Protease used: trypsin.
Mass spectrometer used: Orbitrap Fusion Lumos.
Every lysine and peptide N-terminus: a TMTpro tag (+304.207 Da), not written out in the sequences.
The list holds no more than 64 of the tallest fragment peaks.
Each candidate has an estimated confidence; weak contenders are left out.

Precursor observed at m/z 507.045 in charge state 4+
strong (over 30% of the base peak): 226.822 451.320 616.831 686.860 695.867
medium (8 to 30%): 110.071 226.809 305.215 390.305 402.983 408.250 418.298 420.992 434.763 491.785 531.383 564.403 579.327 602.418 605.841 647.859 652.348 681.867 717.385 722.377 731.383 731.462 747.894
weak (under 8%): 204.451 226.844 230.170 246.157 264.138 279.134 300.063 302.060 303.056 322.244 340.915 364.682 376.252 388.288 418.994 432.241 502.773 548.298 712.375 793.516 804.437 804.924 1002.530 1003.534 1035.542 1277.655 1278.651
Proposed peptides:
1. LLAEHNLDASAIK with a sodium ion in place of a proton (+21.982 Da); the site is not settled - 90%
Matched peaks: 451.320: y1; 616.831: b8 2+; 695.867: b10 2+; 686.860: b10-H2O 2+; 531.383: b2; 579.327: y8 2+; 418.298: b1; 652.348: b9 2+; 564.403: y2; 731.462: b4; 110.071: immonium H; 602.418: b3; 731.383: b11 2+; 647.859: y9 2+; 434.763: b5 2+; 491.785: b6 2+; 305.215: cleaved tag; 747.894: y11 2+; 722.377: b11-H2O 2+; 390.305: a1; 432.241: y9 3+; 712.375: y10 2+; 804.437: y12 2+; 793.516: y5